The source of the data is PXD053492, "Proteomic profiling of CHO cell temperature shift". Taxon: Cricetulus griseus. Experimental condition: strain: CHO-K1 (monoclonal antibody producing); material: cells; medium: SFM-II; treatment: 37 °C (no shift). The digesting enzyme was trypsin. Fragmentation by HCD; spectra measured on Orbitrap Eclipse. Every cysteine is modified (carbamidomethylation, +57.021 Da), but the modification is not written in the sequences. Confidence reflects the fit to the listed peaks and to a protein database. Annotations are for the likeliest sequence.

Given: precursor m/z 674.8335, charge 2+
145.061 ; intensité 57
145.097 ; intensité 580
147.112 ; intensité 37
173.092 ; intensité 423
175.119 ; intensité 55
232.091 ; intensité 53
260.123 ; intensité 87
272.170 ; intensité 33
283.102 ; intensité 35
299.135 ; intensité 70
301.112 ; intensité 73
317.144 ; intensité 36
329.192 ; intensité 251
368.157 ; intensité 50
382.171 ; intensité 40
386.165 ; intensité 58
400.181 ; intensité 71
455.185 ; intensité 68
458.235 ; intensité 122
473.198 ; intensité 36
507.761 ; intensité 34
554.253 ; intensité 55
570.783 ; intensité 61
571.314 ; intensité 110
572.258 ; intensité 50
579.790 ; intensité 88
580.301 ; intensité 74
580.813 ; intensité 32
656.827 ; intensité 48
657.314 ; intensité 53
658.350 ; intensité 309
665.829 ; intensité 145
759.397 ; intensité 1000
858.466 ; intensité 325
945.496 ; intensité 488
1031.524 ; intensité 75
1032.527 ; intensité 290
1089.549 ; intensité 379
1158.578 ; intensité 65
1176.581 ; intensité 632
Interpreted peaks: 175.12 [y1]; 272.17 [y2]; 329.19 [y3]; 458.24 [y4]; 571.31 [y5]; 658.35 [y6]; 759.40 [y7]; 858.47 [y8]; 945.50 [y9]; 1032.53 [y10]; 1089.55 [y11]; 1176.58 [y12]; 173.09 [b2]; 260.12 [b3]; 317.14 [b4]; 507.76 [y10-H2O^2]; 1158.58 [y12-H2O]; 579.79 [y12-H2O^2]; 299.14 [b4-H2O]; 386.17 [b5-H2O]; 473.20 [b6-H2O]; 145.10 [a2]; 665.83 [precursor-H2O^2]; 145.06 [int(SG)]; 232.09 [int(SGS)]
Top hit: TASGSSVTSLEGPR
Match probability: 0.99
Formula: C54H93N17O23; Theoretical neutral mass: 1347.6630 Da; Precursor mass error: -7.8 ppm; Share of listed intensity explained: 87%; Residues whose order the peaks leave open: T1-A2